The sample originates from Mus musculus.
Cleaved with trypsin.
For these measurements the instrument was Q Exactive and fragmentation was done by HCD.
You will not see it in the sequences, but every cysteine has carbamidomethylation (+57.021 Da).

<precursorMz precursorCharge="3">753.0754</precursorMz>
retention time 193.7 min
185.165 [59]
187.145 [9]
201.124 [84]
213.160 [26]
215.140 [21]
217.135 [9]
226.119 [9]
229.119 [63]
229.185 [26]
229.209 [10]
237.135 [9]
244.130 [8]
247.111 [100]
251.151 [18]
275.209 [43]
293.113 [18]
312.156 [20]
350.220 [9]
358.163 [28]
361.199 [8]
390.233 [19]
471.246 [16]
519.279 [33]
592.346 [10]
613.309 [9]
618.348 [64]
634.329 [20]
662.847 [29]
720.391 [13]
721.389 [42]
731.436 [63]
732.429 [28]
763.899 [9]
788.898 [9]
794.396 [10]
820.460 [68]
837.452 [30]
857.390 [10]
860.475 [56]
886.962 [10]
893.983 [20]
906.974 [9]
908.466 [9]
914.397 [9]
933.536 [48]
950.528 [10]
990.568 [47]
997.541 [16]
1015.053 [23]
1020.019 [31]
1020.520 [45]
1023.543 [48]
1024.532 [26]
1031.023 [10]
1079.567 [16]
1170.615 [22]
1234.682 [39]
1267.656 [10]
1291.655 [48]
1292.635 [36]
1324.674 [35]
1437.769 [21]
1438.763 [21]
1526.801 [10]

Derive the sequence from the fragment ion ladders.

For the precursor at m/z 753.0754 in charge state 3+, the neutral mass is 2256.204 Da.

y series, read from the C-terminus, starting from water plus a proton (19.018):
y2 275.209: +256.191 = tentatively K + K
y3 390.233: +115.024 = D
y4 519.279: +129.046 = E
y5 618.348: +99.069 = V
y6 731.436: +113.088 = L/I
y7 860.475: +129.039 = E
y8 1023.543: +163.068 = Y
y9 1170.615: +147.072 = F
y10 1267.656: +97.041 = P
y11 1324.674: +57.018 = G
y12 1437.769: +113.095 = L/I
Last y ion to whole peptide (MH+): 819.44 = an open gap

b series from the N-terminal end, starting value H+ (1.007):
b2 229.119: +228.112 = perhaps D + L/I, or E + V, or M + P (order unknown)
b3 358.163: +129.044 = E
b4 471.246: +113.083 = L/I
b6 721.389: +250.143 = perhaps H + L/I (order unknown)
b7 820.460: +99.071 = V
b8 933.536: +113.076 = L/I
b9 990.568: +57.032 = G
b11 1234.682: +244.114 = perhaps F + P, or L/I + M (order unknown)
b13 1526.801: +292.119 = perhaps E + Y (order unknown)

Sequence with mass gaps: (228.112 Da)EL(250.143 Da)VLGPFYELVED(256.191 Da). Leu and Ile weigh the same, so both are written L.

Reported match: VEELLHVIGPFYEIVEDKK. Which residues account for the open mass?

VE weighs 228.111, for the gap of 228.112.
LH weighs 250.143, for the gap of 250.143.
KK weighs 256.190, for the gap of 256.191.
Total: 2256.204 Da calculated, 2256.204 Da from the precursor.

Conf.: confident, 99%
What each peak is: y2 (275.209), y3 (390.233), y4 (519.279), y5 (618.348), y6 (731.436), y7 (860.475), y8 (1023.543), y9 (1170.615), y10 (1267.656), y10++ (634.329), y11 (1324.674), y11++ (662.847), y12 (1437.769), y14++ (837.452), y15++ (893.983), y16++ (950.528), y17++ (1015.053), y18++ (1079.567), b2 (229.119), b3 (358.163), b4 (471.246), b6 (721.389), b6++ (361.199), b7 (820.460), b8 (933.536), b9 (990.568), b11 (1234.682), b13 (1526.801), b13++ (763.899), a2 (201.124), internal-VI-CO (185.165), internal-VI (213.160), internal-HV (237.135), internal-DK (244.130), internal-LH (251.151), internal-YE (293.113), internal-LHV (350.220), y12 iso1 (1438.763)